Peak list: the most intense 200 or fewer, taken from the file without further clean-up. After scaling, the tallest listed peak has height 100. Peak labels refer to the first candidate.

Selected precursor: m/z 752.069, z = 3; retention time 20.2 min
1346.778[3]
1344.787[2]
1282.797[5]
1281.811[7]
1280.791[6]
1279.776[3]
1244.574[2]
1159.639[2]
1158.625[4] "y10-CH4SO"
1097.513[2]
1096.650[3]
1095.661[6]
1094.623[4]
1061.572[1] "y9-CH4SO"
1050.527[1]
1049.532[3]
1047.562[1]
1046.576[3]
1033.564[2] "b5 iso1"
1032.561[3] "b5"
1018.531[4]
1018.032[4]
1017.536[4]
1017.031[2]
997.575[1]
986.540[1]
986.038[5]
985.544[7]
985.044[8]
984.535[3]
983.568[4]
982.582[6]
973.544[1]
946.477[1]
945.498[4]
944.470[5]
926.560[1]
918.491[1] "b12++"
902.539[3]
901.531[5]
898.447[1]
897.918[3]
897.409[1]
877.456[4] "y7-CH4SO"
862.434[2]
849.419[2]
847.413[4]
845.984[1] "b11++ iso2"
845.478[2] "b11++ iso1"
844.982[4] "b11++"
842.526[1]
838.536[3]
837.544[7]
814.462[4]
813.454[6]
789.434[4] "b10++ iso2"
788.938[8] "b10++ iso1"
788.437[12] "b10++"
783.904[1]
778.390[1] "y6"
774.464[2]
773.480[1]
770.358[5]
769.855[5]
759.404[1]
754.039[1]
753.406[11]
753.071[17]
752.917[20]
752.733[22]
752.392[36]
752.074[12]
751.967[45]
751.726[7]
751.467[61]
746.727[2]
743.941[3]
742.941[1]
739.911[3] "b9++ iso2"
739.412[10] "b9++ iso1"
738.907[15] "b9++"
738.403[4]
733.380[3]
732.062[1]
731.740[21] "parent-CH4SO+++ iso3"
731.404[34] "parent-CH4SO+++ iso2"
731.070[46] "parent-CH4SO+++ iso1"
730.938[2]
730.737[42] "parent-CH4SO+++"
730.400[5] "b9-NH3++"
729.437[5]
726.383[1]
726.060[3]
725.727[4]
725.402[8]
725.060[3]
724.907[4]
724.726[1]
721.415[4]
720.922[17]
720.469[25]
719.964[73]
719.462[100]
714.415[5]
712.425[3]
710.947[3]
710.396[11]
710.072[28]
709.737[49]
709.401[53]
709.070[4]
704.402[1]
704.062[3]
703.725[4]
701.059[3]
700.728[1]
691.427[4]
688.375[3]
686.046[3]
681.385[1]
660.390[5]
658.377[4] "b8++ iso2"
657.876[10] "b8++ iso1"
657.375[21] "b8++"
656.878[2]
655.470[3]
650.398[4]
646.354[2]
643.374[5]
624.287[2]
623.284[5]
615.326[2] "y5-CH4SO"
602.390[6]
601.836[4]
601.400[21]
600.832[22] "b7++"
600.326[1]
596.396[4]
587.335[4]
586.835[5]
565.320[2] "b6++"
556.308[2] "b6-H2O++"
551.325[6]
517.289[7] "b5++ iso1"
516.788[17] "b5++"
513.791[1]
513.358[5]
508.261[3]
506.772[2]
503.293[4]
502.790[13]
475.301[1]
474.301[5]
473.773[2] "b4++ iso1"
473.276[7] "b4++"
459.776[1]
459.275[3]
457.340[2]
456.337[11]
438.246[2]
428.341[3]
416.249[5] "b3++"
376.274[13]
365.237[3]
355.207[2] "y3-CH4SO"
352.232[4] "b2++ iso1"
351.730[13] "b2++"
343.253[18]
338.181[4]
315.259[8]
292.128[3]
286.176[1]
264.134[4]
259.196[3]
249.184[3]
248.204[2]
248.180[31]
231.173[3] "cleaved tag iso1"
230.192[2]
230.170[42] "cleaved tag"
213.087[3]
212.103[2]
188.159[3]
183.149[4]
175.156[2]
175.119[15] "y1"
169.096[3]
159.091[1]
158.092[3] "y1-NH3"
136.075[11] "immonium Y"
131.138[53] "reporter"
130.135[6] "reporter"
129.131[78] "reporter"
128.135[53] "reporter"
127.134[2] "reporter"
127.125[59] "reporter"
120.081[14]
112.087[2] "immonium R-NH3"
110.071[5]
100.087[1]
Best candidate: [TMT6plex]-K[TMT6plex]DENSPALYVLM[Oxidation]PM[Oxidation]R 0.99
Calculated mass: 2253.1903 Da; Bonds covered: 12 of 14; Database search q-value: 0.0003; From protein: Beta sliding clamp (dnaN, A0A3T1CJB2); Residues: 359-373; Taxon: Qipengyuania flava; Observed mass: 2253.185 Da; Residues whose order the peaks leave open: K1-D2, P13-M14
Probable co-eluting peptide: [TMT6plex]-LIGM[Oxidation]IQPQK[TMT6plex]/2 at m/z 751.46, with 376.274 y1; 456.337 b2; 513.358 b3; 660.390 b4; 773.480 b5; 842.526 y5; 901.531 b6; 1046.576 y7

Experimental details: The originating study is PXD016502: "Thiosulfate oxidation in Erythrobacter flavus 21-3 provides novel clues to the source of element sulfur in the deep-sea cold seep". Sample source (organism): Qipengyuania flava. Experimental condition: strain: 21-3; genome: CP032228; material: cells; genotype: wild type; medium: 2216E marine broth in artificial seawater. Cleaved with trypsin. Fragmentation: HCD; instrument: Q Exactive Plus.